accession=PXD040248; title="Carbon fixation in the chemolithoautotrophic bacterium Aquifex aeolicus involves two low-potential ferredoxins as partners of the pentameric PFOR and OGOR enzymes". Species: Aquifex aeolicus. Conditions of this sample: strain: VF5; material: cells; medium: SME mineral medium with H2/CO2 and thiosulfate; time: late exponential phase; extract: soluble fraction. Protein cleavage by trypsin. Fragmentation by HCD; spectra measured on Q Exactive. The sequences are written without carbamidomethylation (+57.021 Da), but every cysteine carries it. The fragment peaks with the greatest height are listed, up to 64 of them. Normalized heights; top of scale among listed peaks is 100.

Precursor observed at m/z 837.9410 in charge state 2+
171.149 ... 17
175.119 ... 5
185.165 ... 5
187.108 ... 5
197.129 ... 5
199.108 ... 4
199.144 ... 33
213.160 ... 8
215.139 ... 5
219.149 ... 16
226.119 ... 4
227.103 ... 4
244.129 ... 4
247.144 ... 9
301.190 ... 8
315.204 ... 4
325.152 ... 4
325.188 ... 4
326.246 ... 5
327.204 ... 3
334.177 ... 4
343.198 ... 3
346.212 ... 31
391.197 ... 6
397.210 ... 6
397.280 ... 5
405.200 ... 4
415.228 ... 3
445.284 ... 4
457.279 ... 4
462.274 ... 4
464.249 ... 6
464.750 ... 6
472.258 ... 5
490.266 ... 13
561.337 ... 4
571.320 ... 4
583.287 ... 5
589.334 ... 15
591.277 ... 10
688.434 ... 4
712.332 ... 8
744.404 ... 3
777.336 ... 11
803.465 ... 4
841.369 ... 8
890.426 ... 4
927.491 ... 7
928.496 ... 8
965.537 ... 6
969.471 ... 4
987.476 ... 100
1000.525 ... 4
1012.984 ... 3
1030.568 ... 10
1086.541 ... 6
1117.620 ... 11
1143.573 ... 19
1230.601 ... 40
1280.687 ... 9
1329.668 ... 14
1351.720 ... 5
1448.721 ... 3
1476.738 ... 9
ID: VVFVSGVPLGEWEEK (confident, 99%)
Mods: none
Backbone bonds with an ion: 10 of 14
Protein match: Adhesion B (yfeA, O66870)
Location: 70-84
Measured neutral mass: 1673.867 Da
Residues the ladder does not order: G10-E11, E13-K15
Ion assignments: a2 at 171.149, VS internal at 187.108, VP internal at 197.129, b2 at 199.144, VF-CO internal at 219.149, VSG-H2O internal at 226.119, VSG internal at 244.129, VF internal at 247.144, FVS internal at 334.177, VSGV internal at 343.198, b3 at 346.212, FVSG internal at 391.197, PLGE internal at 397.210, y3 at 405.200, b4 at 445.284, a6 at 561.337, b6-H2O at 571.320, PLGEW internal at 583.287, b6 at 589.334, y4 at 591.277, PLGEWE internal at 712.332, y6 at 777.336, y7 at 890.426, y8-H2O at 969.471, y8 at 987.476, y9 at 1086.541, y10 at 1143.573, y11 at 1230.601, y12 at 1329.668, y13 at 1476.738